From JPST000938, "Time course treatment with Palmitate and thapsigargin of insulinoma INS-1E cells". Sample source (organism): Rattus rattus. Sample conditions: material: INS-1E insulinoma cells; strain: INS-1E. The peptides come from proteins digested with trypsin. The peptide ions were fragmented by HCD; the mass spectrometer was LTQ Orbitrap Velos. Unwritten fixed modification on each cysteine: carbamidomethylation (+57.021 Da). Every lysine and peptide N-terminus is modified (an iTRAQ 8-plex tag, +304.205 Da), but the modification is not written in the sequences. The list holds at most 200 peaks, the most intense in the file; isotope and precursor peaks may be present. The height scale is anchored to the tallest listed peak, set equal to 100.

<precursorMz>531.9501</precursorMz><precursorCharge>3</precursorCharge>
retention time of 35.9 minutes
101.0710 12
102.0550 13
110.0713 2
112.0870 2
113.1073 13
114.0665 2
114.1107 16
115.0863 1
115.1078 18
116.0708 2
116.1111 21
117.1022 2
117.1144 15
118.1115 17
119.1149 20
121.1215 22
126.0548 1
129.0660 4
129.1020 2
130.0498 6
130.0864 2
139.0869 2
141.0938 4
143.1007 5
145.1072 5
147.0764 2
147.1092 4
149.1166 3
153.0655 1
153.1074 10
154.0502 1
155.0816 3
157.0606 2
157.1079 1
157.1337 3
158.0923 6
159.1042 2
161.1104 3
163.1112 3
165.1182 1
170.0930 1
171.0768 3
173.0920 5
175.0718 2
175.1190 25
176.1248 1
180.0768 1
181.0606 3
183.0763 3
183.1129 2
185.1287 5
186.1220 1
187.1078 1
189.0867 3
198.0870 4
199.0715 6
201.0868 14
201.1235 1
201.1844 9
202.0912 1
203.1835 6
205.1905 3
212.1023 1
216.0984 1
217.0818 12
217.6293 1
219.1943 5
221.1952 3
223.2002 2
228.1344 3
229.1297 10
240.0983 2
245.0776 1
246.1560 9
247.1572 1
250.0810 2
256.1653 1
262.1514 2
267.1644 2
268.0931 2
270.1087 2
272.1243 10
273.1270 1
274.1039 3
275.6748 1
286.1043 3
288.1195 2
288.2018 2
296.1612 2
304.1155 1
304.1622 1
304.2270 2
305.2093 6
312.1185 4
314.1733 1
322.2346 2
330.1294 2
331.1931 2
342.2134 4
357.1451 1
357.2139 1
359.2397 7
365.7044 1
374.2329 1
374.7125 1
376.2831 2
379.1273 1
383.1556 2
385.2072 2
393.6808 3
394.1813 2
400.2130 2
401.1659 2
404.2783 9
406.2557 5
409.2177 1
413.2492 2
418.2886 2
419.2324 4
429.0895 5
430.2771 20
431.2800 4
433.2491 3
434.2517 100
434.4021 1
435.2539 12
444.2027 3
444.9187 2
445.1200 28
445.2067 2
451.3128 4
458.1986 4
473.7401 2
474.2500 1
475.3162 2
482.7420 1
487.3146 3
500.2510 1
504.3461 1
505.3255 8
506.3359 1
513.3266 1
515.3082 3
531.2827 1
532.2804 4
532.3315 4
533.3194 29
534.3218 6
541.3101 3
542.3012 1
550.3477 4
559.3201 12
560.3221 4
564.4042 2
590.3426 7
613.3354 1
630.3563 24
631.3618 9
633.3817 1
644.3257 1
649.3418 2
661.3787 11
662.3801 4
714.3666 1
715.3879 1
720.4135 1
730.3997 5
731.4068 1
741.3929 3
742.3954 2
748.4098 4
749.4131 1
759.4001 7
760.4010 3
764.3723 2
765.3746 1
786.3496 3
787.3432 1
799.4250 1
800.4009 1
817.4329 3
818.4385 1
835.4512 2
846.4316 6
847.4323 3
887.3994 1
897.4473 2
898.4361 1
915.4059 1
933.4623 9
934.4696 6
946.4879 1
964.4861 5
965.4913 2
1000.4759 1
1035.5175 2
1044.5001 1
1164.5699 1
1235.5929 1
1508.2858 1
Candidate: EVQSSEAEALAR
Match confidence: very strong, 99%
Monoisotopic mass: 1592.8313 Da; Error: -1.8 ppm; Share of listed intensity explained: 67%; Protein match: DIRAS family GTPase 2 (Diras2, A0A8I5ZKR8); Position in protein: 130-141; Observed mass: 1592.828 Da; Order not fixed by the main ion series: V2-Q3
Peaks accounted for: 101.07 (imm(Q)); 102.06 (imm(E)); 112.09 (imm(R-NH3)); 113.11 (reporter ion); 114.11 (reporter ion); 115.11 (reporter ion); 116.11 (reporter ion); 117.10 (reporter ion); 117.11 (reporter ion); 118.11 (reporter ion); 119.11 (reporter ion); 121.12 (reporter ion); 147.08 (int. SS-CO); 157.06 (int. SS-H2O); 157.11 (y1-H2O); 157.13 (int. AL-CO); 158.09 (y1-NH3); 173.09 (int. EA-CO); 175.07 (int. SS); 175.12 (y1); 176.12 (y1 isotope); 183.08 (int. EA-H2O); 185.13 (int. AL); 189.09 (int. SE-CO); 198.09 (int. QS-H2O); 199.07 (int. SE-H2O); 201.09 (int. EA); 202.09 (int. EA isotope); 216.10 (int. QS); 217.08 (int. SE); 228.13 (int. VQ); 229.13 (y2-NH3); 246.16 (y2); 247.16 (y2 isotope); 256.17 (int. ALA); 270.11 (int. SEA-H2O); 272.12 (int. AEA); 273.13 (int. AEA isotope); 286.10 (int. SSE-H2O); 288.12 (int. SEA); 296.16 (int. EAL-H2O); 304.12 (int. SSE); 305.21 (tag ion); 312.12 (int. EAE-H2O); 314.17 (int. EAL); 330.13 (int. EAE); 342.21 (y3-NH3); 359.24 (y3); 385.21 (int. AEAL); 401.17 (int. EAEA); 406.26 (a1); 413.25 (y4-NH3); 430.28 (y4); 431.28 (y4 isotope); 434.25 (b1); 435.25 (b1 isotope); 505.33 (a2); 506.34 (a2 isotope); 515.31 (b2-H2O); 541.31 (y5-H2O); 559.32 (y5); 560.32 (y5 isotope); 613.34 (y6-NH3); 630.36 (y6); 631.36 (y6 isotope); 633.38 (a3); 661.38 (b3); 662.38 (b3 isotope); 720.41 (a4); 730.40 (b4-H2O); 731.41 (b4-H2O isotope); 741.39 (y7-H2O); 742.40 (y7-H2O isotope); 748.41 (b4); 749.41 (b4 isotope); 759.40 (y7); 760.40 (y7 isotope); 817.43 (b5-H2O); 818.44 (b5-H2O isotope); 835.45 (b5); 846.43 (y8); 847.43 (y8 isotope); 933.46 (y9); 934.47 (y9 isotope); 946.49 (b6-H2O); 964.49 (b6); 965.49 (b6 isotope); 1035.52 (b7); 1044.50 (y10-NH3); 1164.57 (b8); 1235.59 (b9)